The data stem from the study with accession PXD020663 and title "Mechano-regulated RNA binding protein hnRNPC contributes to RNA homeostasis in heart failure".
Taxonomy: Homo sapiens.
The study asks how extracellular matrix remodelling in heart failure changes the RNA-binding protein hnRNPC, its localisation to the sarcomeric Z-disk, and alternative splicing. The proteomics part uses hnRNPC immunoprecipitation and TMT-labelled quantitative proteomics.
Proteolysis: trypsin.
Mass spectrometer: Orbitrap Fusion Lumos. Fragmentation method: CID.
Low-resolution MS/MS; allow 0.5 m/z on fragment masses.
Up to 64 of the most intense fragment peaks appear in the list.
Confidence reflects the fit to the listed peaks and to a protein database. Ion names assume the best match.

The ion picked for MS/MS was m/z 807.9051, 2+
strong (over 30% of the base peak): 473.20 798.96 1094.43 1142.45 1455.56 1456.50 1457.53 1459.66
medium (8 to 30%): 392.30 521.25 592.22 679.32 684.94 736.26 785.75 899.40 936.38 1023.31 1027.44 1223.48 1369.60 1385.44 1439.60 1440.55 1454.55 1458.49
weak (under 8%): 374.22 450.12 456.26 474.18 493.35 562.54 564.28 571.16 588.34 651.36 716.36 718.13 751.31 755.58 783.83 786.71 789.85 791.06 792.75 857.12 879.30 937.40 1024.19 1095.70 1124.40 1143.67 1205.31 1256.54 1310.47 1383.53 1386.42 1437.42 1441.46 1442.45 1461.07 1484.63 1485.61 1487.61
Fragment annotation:
y4	473.20
y5	588.34
y6	716.36
y7	879.30
y8	936.38
y9	1023.31
y10	1094.43
y11	1223.48
b1	392.30
b2	521.25
b3	592.22
b4	679.32
b5	736.26
b6	899.40
b7	1027.44
b8	1142.45
b9	1256.54
b10	1369.60
b11	1440.55
y4-NH3	456.26
y5-NH3	571.16
b8-H2O	1124.40
a2	493.35
a3	564.28
a4	651.36
p-H2O 2+	798.96
y4 iso1	474.18
y8 iso1	937.40
y9 iso1	1024.19
b11 iso1	1441.46
First choice: [TMTpro]-SEASGYQDNIAR
Match probability: 99%
Calculated mass: 1613.7970 Da | Matched intensity: 53% | Backbone bonds with an ion: 11 of 11 | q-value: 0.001 | Source protein: Desmin (DES, P17661) | Position in protein: 358-369 | Observed mass: 1613.796 Da